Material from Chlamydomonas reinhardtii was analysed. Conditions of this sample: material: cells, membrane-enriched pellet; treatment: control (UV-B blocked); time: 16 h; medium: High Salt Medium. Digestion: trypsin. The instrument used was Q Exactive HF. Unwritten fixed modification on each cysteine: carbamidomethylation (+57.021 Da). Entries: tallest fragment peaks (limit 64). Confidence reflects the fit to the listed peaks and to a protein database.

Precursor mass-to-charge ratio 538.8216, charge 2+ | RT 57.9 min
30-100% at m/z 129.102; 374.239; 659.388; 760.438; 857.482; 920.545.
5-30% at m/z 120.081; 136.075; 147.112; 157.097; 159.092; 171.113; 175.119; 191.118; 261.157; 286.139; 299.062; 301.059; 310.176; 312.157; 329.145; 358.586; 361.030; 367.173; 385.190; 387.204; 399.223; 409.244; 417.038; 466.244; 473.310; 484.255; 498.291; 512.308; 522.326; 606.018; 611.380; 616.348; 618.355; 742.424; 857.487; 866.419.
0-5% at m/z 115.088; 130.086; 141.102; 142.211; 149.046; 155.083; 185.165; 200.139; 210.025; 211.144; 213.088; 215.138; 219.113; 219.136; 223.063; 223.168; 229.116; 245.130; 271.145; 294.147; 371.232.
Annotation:
- 129.102: a2
- 130.086: y1-NH3
- 136.075: Imm-Y
- 147.112: y1
- 157.097: b2
- 310.176: y2
- 329.145: b4
- 409.244: y3
- 522.326: y4
- 920.545: y8
Proposed sequence: GVGDLILVYK
P(correct): 99%
Modifications: none; Calculated monoisotopic mass: 1075.6277 Da; Explained intensity: 18%; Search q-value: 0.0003; Protein match: ABC transporter domain-containing protein (CHLRE_15g637761v5, A0A2K3CWL4); Organism: Chlamydomonas reinhardtii
Looks chimeric with: AFPTWVIGGK/2 at m/z 538.30, with b2 219.113, y3 261.157, y4 374.239, y5 473.310, y6 659.388, y7 760.438, y8 857.487